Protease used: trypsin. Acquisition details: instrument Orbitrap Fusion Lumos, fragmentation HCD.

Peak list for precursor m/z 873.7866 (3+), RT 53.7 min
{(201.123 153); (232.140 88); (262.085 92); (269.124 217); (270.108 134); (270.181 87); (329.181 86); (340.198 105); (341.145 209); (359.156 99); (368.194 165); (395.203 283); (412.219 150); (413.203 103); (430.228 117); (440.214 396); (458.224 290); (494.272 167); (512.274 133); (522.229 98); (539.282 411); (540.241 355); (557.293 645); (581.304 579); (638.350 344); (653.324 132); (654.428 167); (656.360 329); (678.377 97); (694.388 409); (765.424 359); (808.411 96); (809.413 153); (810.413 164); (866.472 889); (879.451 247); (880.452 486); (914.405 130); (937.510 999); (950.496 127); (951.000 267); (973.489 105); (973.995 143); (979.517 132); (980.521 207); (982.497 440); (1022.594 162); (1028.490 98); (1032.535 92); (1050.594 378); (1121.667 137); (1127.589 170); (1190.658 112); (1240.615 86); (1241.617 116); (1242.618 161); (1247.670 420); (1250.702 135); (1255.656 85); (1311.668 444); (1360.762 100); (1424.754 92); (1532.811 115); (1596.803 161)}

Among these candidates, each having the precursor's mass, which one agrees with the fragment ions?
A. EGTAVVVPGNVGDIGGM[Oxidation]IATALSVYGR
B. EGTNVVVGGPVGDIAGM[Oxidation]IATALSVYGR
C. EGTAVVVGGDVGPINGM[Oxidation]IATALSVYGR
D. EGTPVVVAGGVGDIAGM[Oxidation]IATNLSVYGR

Which one? A, EGTAVVVPGNVGDIGGM[Oxidation]IATALSVYGR.

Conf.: 0.99
Fragment assignments: internal LS (201.12), y2 (232.14), internal GGM[Oxidation] (262.09), internal PGN (269.12), b3-H2O (270.11), internal AVV (270.18), internal GTAV (329.18), b4-H2O (341.15), b4 (359.16), internal VPGN (368.19), y3 (395.20), a5 (430.23), b5-H2O (440.21), b5 (458.22), y4 (494.27), b6-H2O (539.28), internal PGNVGD (540.24), b6 (557.29), y5 (581.30), b7-H2O (638.35), b7 (656.36), y6 (694.39), y7 (765.42), y8 (866.47), y9 (937.51), y20-CH4SO²⁺ (950.50), y20-CH4SO²⁺ iso1 (951.00), y20-H2O²⁺ (973.49), y20-H2O²⁺ iso1 (974.00), y20²⁺ (982.50), y10 (1050.59), y12-CH4SO (1190.66), y13-CH4SO (1247.67), y13 (1311.67), y14-CH4SO (1360.76), y14 (1424.75), y16-CH4SO (1532.81), y16 (1596.80)